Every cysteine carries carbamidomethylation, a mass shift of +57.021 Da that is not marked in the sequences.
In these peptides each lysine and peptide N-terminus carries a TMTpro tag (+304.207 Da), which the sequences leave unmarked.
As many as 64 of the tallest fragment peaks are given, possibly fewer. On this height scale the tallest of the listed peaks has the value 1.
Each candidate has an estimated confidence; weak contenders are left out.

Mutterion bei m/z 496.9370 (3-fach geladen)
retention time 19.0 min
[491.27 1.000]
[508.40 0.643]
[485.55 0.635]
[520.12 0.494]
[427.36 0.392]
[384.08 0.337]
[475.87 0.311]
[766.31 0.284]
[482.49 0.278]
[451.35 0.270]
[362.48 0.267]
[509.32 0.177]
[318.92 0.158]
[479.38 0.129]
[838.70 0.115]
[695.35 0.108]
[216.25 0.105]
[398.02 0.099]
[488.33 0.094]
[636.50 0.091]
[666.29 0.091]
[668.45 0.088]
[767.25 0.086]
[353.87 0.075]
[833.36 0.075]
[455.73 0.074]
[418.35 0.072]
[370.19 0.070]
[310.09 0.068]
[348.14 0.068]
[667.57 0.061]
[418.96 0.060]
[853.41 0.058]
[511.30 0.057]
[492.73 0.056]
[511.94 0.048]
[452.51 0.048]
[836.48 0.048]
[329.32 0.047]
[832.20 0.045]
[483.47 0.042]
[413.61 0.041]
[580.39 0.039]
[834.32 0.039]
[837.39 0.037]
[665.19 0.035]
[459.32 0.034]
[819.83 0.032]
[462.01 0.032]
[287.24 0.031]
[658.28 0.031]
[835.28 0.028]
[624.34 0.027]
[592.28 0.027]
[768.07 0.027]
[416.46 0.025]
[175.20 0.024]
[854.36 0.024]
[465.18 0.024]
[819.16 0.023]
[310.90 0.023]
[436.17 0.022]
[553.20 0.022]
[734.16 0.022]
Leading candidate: M[Oxidation]DGAASQGK (confident)
Mods: oxidation on M1 | Formula: C49[13C]14H107N13[15N]4O21S | Calculated monoisotopic mass: 1487.7899 Da | Share of listed intensity explained: 48% | Cleavages seen: 6 of 8 | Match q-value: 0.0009 | Protein: GTP-binding protein Rheb (RHEB, Q15382) | Position in protein: 170-178 | Species: Homo sapiens | Measured neutral mass: 1487.789 Da | Order taken from the database: M1-G3
Peaks accounted for:
[491.27 1.000] [?]
[508.40 0.643] [y2]
[485.55 0.635] [?]
[520.12 0.494] [b8++]
[427.36 0.392] [b6++]
[384.08 0.337] [b5++]
[475.87 0.311] [?]
[766.31 0.284] [b5]
[482.49 0.278] [b7-H2O++]
[451.35 0.270] [y1]
[362.48 0.267] [y4++]
[509.32 0.177] [y2 iso1]
[318.92 0.158] [y3++]
[479.38 0.129] [?]
[838.70 0.115] [?]
[695.35 0.108] [b4]
[216.25 0.105] [?]
[398.02 0.099] [y5++]
[488.33 0.094] [?]
[636.50 0.091] [y3]
[666.29 0.091] [?]
[668.45 0.088] [?]
[767.25 0.086] [b5 iso1]
[353.87 0.075] [?]
[833.36 0.075] [?]
[455.73 0.074] [?]
[418.35 0.072] [?]
[370.19 0.070] [?]
[310.09 0.068] [?]
[348.14 0.068] [?]
[667.57 0.061] [?]
[418.96 0.060] [?]
[853.41 0.058] [b6]
[511.30 0.057] [?]
[492.73 0.056] [?]
[511.94 0.048] [?]
[452.51 0.048] [y1 iso1]
[836.48 0.048] [?]
[329.32 0.047] [?]
[832.20 0.045] [?]
[483.47 0.042] [?]
[413.61 0.041] [?]
[580.39 0.039] [?]
[834.32 0.039] [?]
[837.39 0.037] [?]
[665.19 0.035] [?]
[459.32 0.034] [?]
[819.83 0.032] [?]
[462.01 0.032] [?]
[287.24 0.031] [?]
[658.28 0.031] [?]
[835.28 0.028] [?]
[624.34 0.027] [b3]
[592.28 0.027] [?]
[768.07 0.027] [?]
[416.46 0.025] [?]
[175.20 0.024] [?]
[854.36 0.024] [b6 iso1]
[465.18 0.024] [?]
[819.16 0.023] [?]
[310.90 0.023] [?]
[436.17 0.022] [?]
[553.20 0.022] [?]
[734.16 0.022] [?]

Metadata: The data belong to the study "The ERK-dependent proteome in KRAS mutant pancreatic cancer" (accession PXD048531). The sample originates from Homo sapiens. The sample: material: cultured cells; health: pancreatic ductal adenocarcinoma (KRAS mutant); extract: total peptides (global proteome); multiplexed conditions: SCH772984 1 uM vs vehicle (DMSO), 1 h and 24 h; fraction: 15. The peptides result from digestion with trypsin. MS2 spectra: CID, acquired on Orbitrap Fusion Lumos. Fragments were measured at unit resolution, so match them within 0.5 m/z.